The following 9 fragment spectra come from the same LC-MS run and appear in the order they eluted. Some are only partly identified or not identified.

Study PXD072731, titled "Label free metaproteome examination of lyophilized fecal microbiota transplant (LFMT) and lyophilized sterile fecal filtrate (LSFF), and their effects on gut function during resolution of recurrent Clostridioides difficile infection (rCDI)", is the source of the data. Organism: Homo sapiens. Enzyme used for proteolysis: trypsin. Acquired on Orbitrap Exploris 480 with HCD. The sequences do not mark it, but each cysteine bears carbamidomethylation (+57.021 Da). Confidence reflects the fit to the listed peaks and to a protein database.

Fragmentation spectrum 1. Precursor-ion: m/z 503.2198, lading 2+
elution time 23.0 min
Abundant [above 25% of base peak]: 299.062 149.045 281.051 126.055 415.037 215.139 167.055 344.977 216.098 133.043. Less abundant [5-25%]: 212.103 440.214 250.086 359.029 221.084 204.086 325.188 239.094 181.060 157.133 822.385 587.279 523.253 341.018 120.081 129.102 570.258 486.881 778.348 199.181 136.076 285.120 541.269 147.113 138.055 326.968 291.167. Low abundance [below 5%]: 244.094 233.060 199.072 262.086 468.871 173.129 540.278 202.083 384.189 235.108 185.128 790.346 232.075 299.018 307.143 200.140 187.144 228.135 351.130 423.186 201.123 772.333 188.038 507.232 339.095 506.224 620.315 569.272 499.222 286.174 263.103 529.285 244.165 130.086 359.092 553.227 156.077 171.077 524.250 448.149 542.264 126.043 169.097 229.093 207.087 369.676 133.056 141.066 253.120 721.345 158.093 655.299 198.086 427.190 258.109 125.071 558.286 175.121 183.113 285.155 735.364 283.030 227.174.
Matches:
  SQPNLDTCA, 70%
Assignments: 133.043 [immonium C(cam)] | 198.086 [b(2)-H2O] | 199.072 [b(2)-NH3] | 216.098 [b(2)] | 232.075 [y(2)-H2O] | 250.086 [y(2)] | 285.155 [a(3)] | 351.130 [y(3)] | 427.190 [b(4)] | 448.149 [y(4)-H2O] | 523.253 [b(5)-NH3] | 540.278 [b(5)] | 655.299 [b(6)] | 772.333 [y(7)-H2O] | 790.346 [y(7)]

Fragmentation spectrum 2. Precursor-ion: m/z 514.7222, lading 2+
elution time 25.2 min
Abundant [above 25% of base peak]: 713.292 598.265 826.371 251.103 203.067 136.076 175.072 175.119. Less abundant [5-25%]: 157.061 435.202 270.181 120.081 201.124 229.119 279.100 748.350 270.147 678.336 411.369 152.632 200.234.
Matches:
  SDIDYMER, 99%
Calculated mass: 1027.4281 Da
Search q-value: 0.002
Source protein: Maltase-glucoamylase (MGAM, O43451)
Assignments: 136.076 [immonium Y] | 175.072 [a(2)] | 175.119 [y(1)] | 201.124 [int DI-CO] | 203.067 [b(2)] | 229.119 [int DI] | 251.103 [int DY-CO] | 279.100 [int DY] | 435.202 [y(3)] | 598.265 [y(4)] | 713.292 [y(5)] | 826.371 [y(6)]

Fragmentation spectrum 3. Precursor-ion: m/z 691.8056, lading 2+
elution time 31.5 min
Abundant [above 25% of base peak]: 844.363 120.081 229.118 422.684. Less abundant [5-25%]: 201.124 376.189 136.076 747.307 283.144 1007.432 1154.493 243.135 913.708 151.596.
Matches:
  EVFYPGPECER, 90%
Calculated mass: 1381.5973 Da
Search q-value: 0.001
Source protein: IgGFc-binding protein (FCGBP, Q9Y6R7)
Assignments: 120.081 [immonium F] | 136.076 [immonium Y] | 201.124 [a(2)] | 229.118 [b(2)] | 376.189 [b(3)] | 422.684 [y(7)++] | 747.307 [y(6)] | 844.363 [y(7)] | 1007.432 [y(8)] | 1154.493 [y(9)]

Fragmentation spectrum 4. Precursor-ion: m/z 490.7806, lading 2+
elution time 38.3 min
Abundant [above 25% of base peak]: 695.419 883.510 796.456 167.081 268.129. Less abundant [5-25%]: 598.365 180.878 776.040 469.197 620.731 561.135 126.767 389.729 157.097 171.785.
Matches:
  PSTPVNPLR, 99%
Calculated mass: 979.5451 Da
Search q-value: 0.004
Source protein: Maltase-glucoamylase (MGAM, O43451)
Assignments: 157.097 [a(2)] | 167.081 [b(2)-H2O] | 268.129 [b(3)-H2O] | 389.729 [y(7)-H2O++] | 598.365 [y(5)] | 695.419 [y(6)] | 796.456 [y(7)] | 883.510 [y(8)]

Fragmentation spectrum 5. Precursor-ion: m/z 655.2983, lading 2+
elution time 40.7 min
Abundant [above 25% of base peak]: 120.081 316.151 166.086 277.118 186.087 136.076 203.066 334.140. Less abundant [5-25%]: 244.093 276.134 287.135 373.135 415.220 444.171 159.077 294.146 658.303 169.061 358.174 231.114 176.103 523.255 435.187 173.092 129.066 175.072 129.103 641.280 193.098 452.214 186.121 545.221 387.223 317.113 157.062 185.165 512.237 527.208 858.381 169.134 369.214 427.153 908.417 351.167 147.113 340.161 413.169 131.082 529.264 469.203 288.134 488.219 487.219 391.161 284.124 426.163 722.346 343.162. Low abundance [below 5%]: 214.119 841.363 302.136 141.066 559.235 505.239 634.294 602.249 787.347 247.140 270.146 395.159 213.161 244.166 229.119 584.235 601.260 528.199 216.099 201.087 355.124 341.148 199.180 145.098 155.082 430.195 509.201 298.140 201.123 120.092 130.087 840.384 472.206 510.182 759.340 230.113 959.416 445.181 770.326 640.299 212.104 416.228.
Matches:
  SDLVNEEATGQF, 99%
Calculated mass: 1308.5834 Da
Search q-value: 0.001
Assignments: 120.081 [immonium F] | 131.082 [int TG-CO] | 141.066 [int TG-H2O] | 145.098 [int AT-CO] | 155.082 [int AT-H2O] | 159.077 [int TG] | 166.086 [y(1)] | 173.092 [int AT] | 175.072 [a(2)] | 185.165 [int LV-CO] | 186.087 [int GQ] | 201.087 [int EA] | 201.123 [int DL-CO] | 203.066 [b(2)] | 212.104 [int ATG-H2O] | 213.161 [int LV] | 214.119 [int VN] | 216.099 [int NE-CO] | 229.119 [int DL] | 230.113 [int ATG] | 244.093 [int NE] | 276.134 [y(2)-H2O] | 277.118 [y(2)-NH3] | 284.124 [int EAT-H2O] | 287.135 [int TGQ] | 294.146 [y(2)] | 298.140 [b(3)-H2O] | 302.136 [int EAT] | 316.151 [b(3)] | 334.140 [y(3)-NH3] | 343.162 [int VNE] | 351.167 [y(3)] | 355.124 [int NEE-H2O] | 358.174 [int ATGQ] | 373.135 [int NEE] | 387.223 [a(4)] | 415.220 [b(4)] | 435.187 [y(4)-NH3] | 444.171 [int NEEA] | 452.214 [y(4)] | 472.206 [int VNEE] | 505.239 [y(5)-H2O] | 512.237 [b(5)-NH3] | 523.255 [y(5)] | 529.264 [b(5)] | 640.299 [b(6)-H2O] | 641.280 [b(6)-NH3] | 658.303 [b(6)] | 770.326 [b(7)-NH3] | 787.347 [b(7)] | 841.363 [b(8)-NH3] | 858.381 [b(8)]

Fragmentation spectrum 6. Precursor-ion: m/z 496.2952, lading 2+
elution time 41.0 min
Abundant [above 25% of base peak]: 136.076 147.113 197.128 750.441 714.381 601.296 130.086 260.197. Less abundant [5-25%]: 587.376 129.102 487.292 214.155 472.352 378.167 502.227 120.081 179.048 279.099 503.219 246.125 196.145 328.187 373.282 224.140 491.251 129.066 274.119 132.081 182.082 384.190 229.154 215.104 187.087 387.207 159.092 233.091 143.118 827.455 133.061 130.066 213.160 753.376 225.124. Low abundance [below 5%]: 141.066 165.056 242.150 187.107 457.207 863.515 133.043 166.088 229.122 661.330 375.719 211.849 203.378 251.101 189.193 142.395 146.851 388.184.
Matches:
  QLYDVLIK, 99%
Calculated mass: 990.5750 Da
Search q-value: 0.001
Source protein: Maltase-glucoamylase (MGAM, O43451)
Assignments: 129.102 [y(1)-H2O] | 130.086 [y(1)-NH3] | 136.076 [immonium Y] | 147.113 [y(1)] | 187.107 [int DV-CO] | 213.160 [int VL] | 214.155 [a(2)] | 215.104 [int DV] | 224.140 [b(2)-H2O] | 225.124 [b(2)-NH3] | 242.150 [b(2)] | 251.101 [int YD-CO] | 260.197 [y(2)] | 279.099 [int YD] | 328.187 [int DVL] | 373.282 [y(3)] | 375.719 [y(6)++] | 378.167 [int YDV] | 387.207 [b(3)-H2O] | 388.184 [b(3)-NH3] | 472.352 [y(4)] | 487.292 [precursor-H2O++] | 491.251 [int LYDV] | 502.227 [b(4)-H2O] | 503.219 [b(4)-NH3] | 587.376 [y(5)] | 601.296 [b(5)-H2O] | 714.381 [b(6)-H2O] | 750.441 [y(6)] | 827.455 [b(7)-H2O] | 863.515 [y(7)]

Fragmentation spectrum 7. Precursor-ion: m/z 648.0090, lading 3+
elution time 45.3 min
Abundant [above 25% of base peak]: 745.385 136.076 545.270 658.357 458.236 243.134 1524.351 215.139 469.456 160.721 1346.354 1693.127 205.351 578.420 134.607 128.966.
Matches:
  EIVMTQSPPTLSLSPGER, 90%
Calculated mass: 1940.9877 Da
Assignments: 215.139 [a(2)] | 243.134 [b(2)] | 458.236 [y(4)] | 545.270 [y(5)] | 658.357 [y(6)] | 745.385 [y(7)]

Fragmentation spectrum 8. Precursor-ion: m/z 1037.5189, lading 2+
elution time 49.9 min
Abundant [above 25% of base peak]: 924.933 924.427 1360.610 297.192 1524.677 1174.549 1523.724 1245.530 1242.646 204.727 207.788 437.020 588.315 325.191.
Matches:
  IIPGGIYDADLNDEWVQR, 80%
Assignments: 588.315 [y(4)] | 924.427 [y(16)++] | 924.933 [y(16)++ iso1] | 1174.549 [y(9)] | 1242.646 [b(12)] | 1360.610 [y(11)]

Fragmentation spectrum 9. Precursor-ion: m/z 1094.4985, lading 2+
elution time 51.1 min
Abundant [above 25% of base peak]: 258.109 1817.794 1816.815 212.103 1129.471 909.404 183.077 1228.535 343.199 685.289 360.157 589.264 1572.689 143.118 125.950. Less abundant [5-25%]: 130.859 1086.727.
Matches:
  EAGIPFDTQVTDIDYMEDK at M+1, 90%
Calculated mass: 2185.9725 Da
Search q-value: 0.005
Source protein: Sucrase-isomaltase, intestinal (SI, P14410)
Assignments: 183.077 [b(2)-H2O] | 258.109 [b(3)] | 360.157 [int PFD] | 589.264 [int PFDTQ] | 685.289 [y(5)] | 1129.471 [y(9)] | 1228.535 [y(10)] | 1572.689 [y(13)] | 1816.815 [y(15)]